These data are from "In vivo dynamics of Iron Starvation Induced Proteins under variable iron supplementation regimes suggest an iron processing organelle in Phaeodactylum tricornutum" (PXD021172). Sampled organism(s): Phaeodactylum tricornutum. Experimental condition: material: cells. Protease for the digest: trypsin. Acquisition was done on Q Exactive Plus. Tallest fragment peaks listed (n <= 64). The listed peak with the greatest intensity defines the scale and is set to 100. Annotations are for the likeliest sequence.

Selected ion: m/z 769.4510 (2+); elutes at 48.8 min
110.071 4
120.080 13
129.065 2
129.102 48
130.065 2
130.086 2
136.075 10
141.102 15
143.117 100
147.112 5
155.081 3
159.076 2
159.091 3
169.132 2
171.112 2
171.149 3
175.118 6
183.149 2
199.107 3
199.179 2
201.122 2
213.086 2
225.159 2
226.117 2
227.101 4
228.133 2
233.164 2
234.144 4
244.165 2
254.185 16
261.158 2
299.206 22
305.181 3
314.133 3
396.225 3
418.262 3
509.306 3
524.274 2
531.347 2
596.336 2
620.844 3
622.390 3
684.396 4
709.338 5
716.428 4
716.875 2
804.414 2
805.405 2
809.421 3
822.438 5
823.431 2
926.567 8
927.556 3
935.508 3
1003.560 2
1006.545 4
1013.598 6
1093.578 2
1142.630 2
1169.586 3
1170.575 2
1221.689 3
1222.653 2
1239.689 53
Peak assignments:
y1	147.112
y2	234.144
y3	305.181
y4	418.262
y5	531.347
y7	716.428
y9	926.567
y10	1013.598
y11	1142.630
y12	1239.689
y13 2+	684.396
b1	171.112
b2	299.206
y1-H2O	129.102
y1-NH3	130.086
y12-H2O	1221.689
y12-NH3	1222.653
a1	143.117
int. AS	159.076
int. PE-CO	199.107
int. PE	227.101
int. PES	314.133
int. PLGQ	396.225
int. PLGQL	509.306
int. PLGQLL	622.390
Hits:
- [Carbamidomethyl]-IKPESPLGQLLASK, highly likely
Modifications: carbamidomethylation on the N-terminus | Elemental formula: C69H120N18O21 | Calculated mass: 1536.8875 Da | Precursor error: -0.1 ppm | Share of listed intensity explained: 67% | Bonds covered: 11 of 13 | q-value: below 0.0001 | Order taken from the database: P6-L7, G8-Q9